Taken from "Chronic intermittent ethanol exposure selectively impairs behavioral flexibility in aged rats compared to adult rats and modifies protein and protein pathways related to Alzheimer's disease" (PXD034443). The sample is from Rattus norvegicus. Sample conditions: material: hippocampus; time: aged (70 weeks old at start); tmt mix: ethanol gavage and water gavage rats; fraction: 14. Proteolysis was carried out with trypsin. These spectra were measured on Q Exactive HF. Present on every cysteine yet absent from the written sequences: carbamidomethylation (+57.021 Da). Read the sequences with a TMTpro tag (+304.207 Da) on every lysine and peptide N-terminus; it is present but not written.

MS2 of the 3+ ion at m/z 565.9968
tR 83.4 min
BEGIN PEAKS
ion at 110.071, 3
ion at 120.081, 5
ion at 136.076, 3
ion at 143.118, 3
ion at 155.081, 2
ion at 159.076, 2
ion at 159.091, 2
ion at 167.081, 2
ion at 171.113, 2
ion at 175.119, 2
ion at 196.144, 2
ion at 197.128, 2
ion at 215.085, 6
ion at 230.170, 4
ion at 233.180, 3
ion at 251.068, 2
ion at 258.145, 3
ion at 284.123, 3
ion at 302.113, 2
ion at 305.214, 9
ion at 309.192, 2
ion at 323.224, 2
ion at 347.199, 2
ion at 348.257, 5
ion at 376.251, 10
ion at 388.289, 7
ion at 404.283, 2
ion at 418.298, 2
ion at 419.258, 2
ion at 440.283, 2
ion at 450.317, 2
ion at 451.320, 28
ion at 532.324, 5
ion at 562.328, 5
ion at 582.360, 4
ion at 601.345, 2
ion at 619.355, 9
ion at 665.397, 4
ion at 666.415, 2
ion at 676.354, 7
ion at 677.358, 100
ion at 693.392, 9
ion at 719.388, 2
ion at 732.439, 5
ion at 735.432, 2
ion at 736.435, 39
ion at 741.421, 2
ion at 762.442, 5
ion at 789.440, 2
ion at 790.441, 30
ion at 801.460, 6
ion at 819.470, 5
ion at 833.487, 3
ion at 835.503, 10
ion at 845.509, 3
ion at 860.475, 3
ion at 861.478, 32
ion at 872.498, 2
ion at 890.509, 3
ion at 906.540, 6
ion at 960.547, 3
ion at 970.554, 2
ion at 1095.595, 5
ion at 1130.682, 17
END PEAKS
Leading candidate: AWDIAVAT(-18.01)MK (90%)
PTMs: dehydration on T8 | Molecular formula: C66[13C]14H128N14[15N]4O19S | Monoisotopic mass: 1694.9675 Da | Precursor error: +0.6 ppm | Bond coverage: 9 of 9 | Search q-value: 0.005 | Observed mass: 1694.969 Da | Order not fixed by the main ion series: none
Fragment matches:
internal-AV-CO: 143.118
internal-AT(-18.01): 155.081
imm(W): 159.091
internal-AV: 171.113
internal-T(-18.01)M: 215.085
internal-WD: 302.113
cleaved tag: 305.214
a1: 348.257
b1: 376.251
y1: 451.320
b2: 562.328
y2: 582.360
y3: 665.397
b3: 677.358
y4: 736.435
a4: 762.442
b4: 790.441
a5: 833.487
y5: 835.503
b5: 861.478
y6: 906.540
b6: 960.547